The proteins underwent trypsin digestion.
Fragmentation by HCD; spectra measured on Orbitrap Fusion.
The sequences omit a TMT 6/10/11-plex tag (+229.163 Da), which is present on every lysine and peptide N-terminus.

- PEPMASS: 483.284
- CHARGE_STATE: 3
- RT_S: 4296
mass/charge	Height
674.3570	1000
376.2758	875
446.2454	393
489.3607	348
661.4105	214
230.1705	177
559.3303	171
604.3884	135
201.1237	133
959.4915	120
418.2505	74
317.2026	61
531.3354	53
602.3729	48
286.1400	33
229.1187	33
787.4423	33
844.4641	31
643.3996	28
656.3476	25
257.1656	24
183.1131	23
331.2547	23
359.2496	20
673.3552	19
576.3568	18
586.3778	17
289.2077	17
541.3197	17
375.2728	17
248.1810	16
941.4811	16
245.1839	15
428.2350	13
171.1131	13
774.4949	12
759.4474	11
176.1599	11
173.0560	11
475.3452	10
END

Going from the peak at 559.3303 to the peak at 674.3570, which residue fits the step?
The spacing of 115.0267 matches aspartate (D), whose residue mass is 115.0269.

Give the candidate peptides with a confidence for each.
SEIDLGDIK (prob. 99%)

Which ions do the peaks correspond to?
171.1131 → internal-LG
173.0560 → internal-GD
201.1237 → internal-ID-CO
229.1187 → internal-ID
230.1705 → tag ion
245.1839 → y2^2+
286.1400 → internal-DLG
289.2077 → a1
317.2026 → b1
359.2496 → y1-NH3
376.2758 → y1
418.2505 → a2
428.2350 → b2-H2O
446.2454 → b2
489.3607 → y2
531.3354 → a3
541.3197 → b3-H2O
559.3303 → b3
586.3778 → y3-H2O
604.3884 → y3
643.3996 → y4-H2O
656.3476 → b4-H2O
661.4105 → y4
674.3570 → b4
759.4474 → a5
774.4949 → y5
787.4423 → b5
844.4641 → b6
941.4811 → b7-H2O
959.4915 → b7

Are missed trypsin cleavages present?
None present.